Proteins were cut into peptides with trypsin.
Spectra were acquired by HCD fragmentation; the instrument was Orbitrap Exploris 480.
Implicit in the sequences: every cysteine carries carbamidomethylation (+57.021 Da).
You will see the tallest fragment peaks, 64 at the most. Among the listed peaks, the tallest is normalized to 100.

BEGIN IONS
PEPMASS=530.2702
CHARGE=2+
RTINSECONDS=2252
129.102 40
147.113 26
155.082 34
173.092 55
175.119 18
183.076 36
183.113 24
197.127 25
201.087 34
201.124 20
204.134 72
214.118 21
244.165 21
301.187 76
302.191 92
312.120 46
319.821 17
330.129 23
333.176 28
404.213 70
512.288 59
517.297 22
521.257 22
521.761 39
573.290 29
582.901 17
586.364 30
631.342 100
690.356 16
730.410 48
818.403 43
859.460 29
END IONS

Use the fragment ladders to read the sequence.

A neutral mass of 1058.526 Da follows from the precursor at m/z 530.2702 with charge 2+.

y ions in order from the C-terminus, measured from water plus a proton (19.018):
y1 147.113: +128.095 = K
y2 204.134: +57.021 = G
y3 333.176: +129.042 = E
y4 404.213: +71.037 = A
y5 517.297: +113.084 = L/I
y6 631.342: +114.045 = N
y7 730.410: +99.068 = V
From the final y ion to the full peptide (MH+): 329.12 = an unassigned stretch

b fragments, read from the N-terminus, starting with one proton (1.007):
b2 201.087: +200.080 = tentatively A + E, order unknown
b3 330.129: +129.042 = E

From these steps alone: <gap 200.080>EVNLAEGK. L stands for leucine or isoleucine, which have the same mass.

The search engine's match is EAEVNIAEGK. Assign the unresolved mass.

EA weighs 200.080, for the gap of 200.080.
Its calculated mass is 1058.524 Da, and the precursor gives 1058.526.

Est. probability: 0.99
Identified fragments:
147.113: y1
204.134: y2
333.176: y3
404.213: y4
517.297: y5
631.342: y6
730.410: y7
201.087: b2
330.129: b3
129.102: y1-H2O
183.076: b2-H2O
312.120: b3-H2O
173.092: a2
521.761: prec-NH3^2+
214.118: internal VN